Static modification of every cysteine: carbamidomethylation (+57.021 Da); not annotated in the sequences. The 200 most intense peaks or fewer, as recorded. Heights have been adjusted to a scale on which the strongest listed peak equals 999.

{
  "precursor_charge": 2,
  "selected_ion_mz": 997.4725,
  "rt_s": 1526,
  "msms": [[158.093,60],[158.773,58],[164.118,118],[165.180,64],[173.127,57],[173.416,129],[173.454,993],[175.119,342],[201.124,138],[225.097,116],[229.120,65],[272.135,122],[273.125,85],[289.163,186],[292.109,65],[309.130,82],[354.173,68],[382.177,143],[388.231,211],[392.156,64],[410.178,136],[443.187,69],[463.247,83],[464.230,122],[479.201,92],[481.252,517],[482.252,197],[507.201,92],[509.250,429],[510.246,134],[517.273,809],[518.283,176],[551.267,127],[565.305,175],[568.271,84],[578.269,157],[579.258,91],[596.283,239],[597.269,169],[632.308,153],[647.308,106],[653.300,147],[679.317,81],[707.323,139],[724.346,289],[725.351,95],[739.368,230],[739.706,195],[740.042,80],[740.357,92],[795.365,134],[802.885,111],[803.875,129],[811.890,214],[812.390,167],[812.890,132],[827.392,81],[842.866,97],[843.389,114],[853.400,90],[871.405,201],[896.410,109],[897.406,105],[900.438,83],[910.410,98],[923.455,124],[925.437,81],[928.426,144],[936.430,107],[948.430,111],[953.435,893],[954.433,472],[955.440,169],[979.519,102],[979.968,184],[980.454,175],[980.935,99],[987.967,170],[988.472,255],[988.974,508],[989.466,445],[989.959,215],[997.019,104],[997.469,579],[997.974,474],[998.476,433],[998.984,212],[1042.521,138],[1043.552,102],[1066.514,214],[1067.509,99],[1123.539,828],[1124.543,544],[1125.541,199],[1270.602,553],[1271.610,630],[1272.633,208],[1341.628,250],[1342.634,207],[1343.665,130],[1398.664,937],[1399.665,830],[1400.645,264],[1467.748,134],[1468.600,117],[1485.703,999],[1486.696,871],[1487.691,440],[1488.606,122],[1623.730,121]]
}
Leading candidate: VTGNHSGAFGIGTYDEVNR - 99%
Modifications: none
Formula: C85H128N26O30
Calculated monoisotopic mass: 1992.9290 Da
Precursor mass error: +0.7 ppm
Bond coverage: 16 of 18
From protein: Hep/Hag repeat protein (HMPREF0397_0591, D5RBK6)
Position in protein: 131-149
Fragment annotation: 175.119 is y1 | 289.163 is y2 | 388.231 is y3 | 517.273 is y4 | 632.308 is y5 | 795.365 is y6 | 896.410 is y7 | 953.435 is y8 | 1066.514 is y9 | 1123.539 is y10 | 1270.602 is y11 | 1341.628 is y12 | 1398.664 is y13 | 1485.703 is y14 | 811.890 is y15++ | 201.124 is b2 | 509.250 is b5 | 596.283 is b6 | 653.300 is b7 | 724.346 is b8 | 871.405 is b9 | 928.426 is b10 | 803.875 is b16++ | 853.400 is b17++ | 910.410 is b18++ | 158.093 is y1-NH3 | 272.135 is y2-NH3 | 802.885 is y15-H2O++ | 354.173 is b4-H2O | 578.269 is b6-H2O | 579.258 is b6-NH3 | 707.323 is b8-NH3 | 173.127 is a2 | 481.252 is a5 | 900.438 is a10 | 988.472 is parent-H2O++ | 988.974 is parent-NH3++ | 997.469 is parent++ | 225.097 is internal-HS | 229.120 is internal-EV | 309.130 is internal-GNH | 410.178 is internal-TGNH | 482.252 is a5 isotope | 725.351 is b8 isotope | 812.390 is y15++ isotope | 812.890 is y15++ 2nd isotope | 897.406 is y7 isotope | 954.433 is y8 isotope | 955.440 is y8 2nd isotope | 997.974 is parent++ isotope | 998.476 is parent++ 2nd isotope | 998.984 is parent++ 3rd isotope | 1067.509 is y9 isotope | 1124.543 is y10 isotope | 1125.541 is y10 2nd isotope | 1271.610 is y11 isotope | 1342.634 is y12 isotope | 1399.665 is y13 isotope | 1486.696 is y14 isotope | 1487.691 is y14 2nd isotope

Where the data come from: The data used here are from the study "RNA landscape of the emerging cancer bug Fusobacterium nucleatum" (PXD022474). Species of origin: Fusobacterium nucleatum subsp. nucleatum ATCC 23726. The study maps the RNA landscape of Fusobacterium nucleatum and tests the regulatory sRNA FoxI by proteomics. Total protein or outer membrane fractions were analysed from bacteria carrying an empty vector, a FoxI overexpression plasmid, or a plasmid expressing the mutant FoxI-3C, with a gel region of interest analysed. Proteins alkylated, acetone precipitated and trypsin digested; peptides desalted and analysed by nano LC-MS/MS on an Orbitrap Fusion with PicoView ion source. Protease: trypsin. Instrument = Orbitrap Fusion; fragmentation = HCD.